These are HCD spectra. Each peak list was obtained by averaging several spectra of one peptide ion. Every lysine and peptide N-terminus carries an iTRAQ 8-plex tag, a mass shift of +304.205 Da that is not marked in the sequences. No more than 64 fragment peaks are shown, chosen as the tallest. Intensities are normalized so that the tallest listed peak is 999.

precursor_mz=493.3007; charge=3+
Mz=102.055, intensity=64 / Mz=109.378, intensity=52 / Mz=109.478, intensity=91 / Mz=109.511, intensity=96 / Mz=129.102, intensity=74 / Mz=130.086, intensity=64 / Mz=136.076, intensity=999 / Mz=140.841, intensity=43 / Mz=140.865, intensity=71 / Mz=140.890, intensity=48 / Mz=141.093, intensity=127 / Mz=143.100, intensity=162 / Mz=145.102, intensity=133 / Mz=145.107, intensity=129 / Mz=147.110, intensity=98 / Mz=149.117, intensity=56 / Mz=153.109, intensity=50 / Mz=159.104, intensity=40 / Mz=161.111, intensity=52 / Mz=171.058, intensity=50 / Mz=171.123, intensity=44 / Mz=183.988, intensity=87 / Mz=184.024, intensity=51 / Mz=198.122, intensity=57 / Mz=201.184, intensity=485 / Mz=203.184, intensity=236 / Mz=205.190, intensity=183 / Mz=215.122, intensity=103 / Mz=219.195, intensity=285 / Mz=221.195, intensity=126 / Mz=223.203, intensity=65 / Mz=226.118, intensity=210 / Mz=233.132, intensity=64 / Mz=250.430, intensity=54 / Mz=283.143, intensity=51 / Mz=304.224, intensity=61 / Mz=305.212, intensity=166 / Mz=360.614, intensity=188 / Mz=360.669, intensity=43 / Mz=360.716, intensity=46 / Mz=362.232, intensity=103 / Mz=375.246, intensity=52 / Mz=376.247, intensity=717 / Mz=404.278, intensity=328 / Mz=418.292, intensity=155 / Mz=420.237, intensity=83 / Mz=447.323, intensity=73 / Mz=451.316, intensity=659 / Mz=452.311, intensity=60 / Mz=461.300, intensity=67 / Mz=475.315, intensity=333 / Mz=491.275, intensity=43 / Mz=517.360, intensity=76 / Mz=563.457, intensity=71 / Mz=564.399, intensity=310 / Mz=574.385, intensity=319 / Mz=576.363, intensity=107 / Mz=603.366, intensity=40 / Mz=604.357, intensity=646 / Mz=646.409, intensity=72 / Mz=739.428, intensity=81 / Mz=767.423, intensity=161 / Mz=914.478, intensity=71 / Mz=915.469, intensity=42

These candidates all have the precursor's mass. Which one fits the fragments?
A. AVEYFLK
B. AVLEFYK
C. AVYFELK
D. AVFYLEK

Choose A, AVEYFLK. The number of matched b and y ions is 7 for A, 3 for B, 5 for C and 3 for D.

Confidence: 0.99
What each peak is: 451.316 y1, 564.399 y2, 376.247 b1, 475.315 b2, 604.357 b3, 767.423 b4, 914.478 b5, 447.323 a2, 576.363 a3, 739.428 a4, 102.055 immonium E, 136.076 immonium Y, 305.212 whole tag, 452.311 y1 M+1, 915.469 b5 M+1